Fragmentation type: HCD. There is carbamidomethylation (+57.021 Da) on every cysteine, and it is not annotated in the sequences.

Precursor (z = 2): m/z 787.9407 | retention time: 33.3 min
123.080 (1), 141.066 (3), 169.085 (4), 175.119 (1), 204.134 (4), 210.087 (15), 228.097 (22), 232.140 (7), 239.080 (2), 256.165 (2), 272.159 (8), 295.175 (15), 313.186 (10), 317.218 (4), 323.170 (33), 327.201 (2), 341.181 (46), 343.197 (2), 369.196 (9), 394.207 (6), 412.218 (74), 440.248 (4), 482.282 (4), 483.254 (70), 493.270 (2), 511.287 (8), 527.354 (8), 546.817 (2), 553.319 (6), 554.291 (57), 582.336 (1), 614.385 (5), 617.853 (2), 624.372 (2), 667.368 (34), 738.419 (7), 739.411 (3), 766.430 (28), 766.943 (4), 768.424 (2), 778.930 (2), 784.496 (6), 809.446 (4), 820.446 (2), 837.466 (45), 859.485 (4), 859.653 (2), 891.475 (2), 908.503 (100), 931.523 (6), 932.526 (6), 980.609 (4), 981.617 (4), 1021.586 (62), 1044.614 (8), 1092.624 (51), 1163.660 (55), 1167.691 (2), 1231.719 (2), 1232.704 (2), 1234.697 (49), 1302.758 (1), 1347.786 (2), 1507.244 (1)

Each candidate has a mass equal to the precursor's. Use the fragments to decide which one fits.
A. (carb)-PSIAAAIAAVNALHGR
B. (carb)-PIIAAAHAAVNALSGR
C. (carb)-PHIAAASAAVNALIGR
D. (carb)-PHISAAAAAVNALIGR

A, (carb)-PSIAAAIAAVNALHGR.

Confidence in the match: 99%
Fragment ions:
* 141.07 = b1+
* 175.12 = y1+
* 210.09 = b2-H2O+
* 228.10 = b2+
* 232.14 = y2+
* 256.17 = internal IAA
* 313.19 = a3+
* 323.17 = b3-H2O+
* 327.20 = internal IAAA
* 341.18 = b3+
* 369.20 = y3+
* 394.21 = b4-H2O+
* 412.22 = b4+
* 482.28 = y4+
* 483.25 = b5+
* 546.82 = y11++
* 553.32 = y5+
* 554.29 = b6+
* 582.34 = y12++
* 617.85 = y13++
* 766.43 = y7+
* 778.93 = precursor-H2O++
* 809.45 = b9+
* 820.45 = y8-NH3+
* 837.47 = y8+
* 891.48 = y9-NH3+
* 1021.59 = y10+
* 1092.62 = y11+
* 1163.66 = y12+
* 1234.70 = y13+
* 1347.79 = y14+
Probable co-eluting peptide: SALASVIM(ox)GLSPILGK (2+, m/z 786.96): y2+ 204.13, b3+ 272.16, y3+ 317.22, b4+ 343.20, y5+ 527.35, y6+ 614.39, y8+ 784.50, y9+ 931.52, y10+ 1044.61